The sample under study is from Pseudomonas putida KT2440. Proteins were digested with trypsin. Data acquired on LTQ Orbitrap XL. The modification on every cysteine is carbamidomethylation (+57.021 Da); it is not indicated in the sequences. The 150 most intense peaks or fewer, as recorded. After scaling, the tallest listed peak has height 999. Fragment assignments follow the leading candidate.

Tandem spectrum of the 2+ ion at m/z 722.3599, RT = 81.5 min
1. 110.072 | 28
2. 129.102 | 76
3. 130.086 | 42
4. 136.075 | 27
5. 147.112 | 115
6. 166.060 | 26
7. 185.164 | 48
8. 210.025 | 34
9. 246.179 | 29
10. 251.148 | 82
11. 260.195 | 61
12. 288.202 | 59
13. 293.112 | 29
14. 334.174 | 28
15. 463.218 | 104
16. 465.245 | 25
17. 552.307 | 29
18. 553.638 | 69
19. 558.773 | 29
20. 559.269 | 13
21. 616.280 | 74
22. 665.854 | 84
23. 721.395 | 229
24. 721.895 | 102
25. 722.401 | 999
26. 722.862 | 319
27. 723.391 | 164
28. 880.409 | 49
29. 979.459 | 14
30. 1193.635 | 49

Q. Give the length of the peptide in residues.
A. The peptide has 13 residues.

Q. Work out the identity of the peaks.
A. 110.07 (immonium H); 129.10 (y1-18); 130.09 (y1-17); 147.11 (y1); 185.16 (a2); 246.18 (y2); 465.25 (b4); 558.77 (y10(2+)); 616.28 (y11(2+)); 880.41 (y8); 979.46 (y9)

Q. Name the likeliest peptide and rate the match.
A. VIDHVETDMSAVK (confidence 0.99)

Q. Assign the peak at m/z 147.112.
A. For m/z 147.112, the assignment is y1: the last residue (K), charge 1+.